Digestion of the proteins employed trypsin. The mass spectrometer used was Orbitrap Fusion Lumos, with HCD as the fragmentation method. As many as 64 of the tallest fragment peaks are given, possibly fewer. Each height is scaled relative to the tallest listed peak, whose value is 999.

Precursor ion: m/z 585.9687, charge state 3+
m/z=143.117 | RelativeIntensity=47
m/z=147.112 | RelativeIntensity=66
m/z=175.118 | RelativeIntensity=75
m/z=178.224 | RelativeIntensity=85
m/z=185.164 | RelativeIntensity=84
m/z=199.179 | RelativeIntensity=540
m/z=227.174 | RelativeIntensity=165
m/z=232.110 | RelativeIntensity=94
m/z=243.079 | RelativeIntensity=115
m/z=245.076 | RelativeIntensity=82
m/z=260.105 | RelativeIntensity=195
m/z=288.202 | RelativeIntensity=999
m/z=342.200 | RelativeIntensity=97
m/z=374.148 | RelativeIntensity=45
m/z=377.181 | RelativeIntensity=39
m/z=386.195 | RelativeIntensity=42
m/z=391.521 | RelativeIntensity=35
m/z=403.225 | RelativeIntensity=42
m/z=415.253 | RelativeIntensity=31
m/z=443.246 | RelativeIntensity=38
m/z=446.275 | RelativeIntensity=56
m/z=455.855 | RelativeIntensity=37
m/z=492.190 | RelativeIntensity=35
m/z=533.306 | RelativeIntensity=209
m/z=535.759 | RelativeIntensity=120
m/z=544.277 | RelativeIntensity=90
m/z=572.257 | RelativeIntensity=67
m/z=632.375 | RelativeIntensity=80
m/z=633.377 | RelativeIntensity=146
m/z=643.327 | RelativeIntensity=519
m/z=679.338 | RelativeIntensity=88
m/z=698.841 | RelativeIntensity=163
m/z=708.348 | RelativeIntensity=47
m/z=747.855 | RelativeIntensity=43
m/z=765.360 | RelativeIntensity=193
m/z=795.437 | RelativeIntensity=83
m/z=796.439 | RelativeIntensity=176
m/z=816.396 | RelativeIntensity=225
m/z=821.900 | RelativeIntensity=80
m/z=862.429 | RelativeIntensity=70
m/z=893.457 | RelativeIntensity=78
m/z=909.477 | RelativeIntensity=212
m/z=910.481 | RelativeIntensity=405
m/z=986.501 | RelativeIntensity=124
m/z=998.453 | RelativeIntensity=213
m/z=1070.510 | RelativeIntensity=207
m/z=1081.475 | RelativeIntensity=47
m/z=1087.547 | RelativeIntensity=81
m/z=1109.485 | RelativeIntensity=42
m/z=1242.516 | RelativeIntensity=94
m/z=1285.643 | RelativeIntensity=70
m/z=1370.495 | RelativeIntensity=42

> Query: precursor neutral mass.
Taking the proton mass 1.00728 off the m/z and then multiplying by 3 gives 1754.884 Da.

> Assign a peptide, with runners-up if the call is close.
ILDEPTTGLHFEDIR [99%]

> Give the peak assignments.
y2 (288.202); a2 (199.179); y11++ (643.327); y6 (816.396); y9-NH3 (1070.510); y13++ (765.360); b2 (227.174); y12-H2O++ (698.841); y8 (986.501); y9-NH3++ (535.759); b3 (342.200); y9++ (544.277); y5 (679.338); int DE (245.076); y9 (1087.547); y14++ (821.900); y1 (175.118); y11 (1285.643); y3 (403.225)

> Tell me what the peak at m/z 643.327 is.
The annotation at m/z 643.327 is y11++, which stands for the last 11 residues (PTTGLHFEDIR), charge 2+.

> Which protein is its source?
UvrABC system protein A (uvrA, A0QYW4), residues 865 to 879.

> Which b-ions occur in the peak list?
b2 and b3.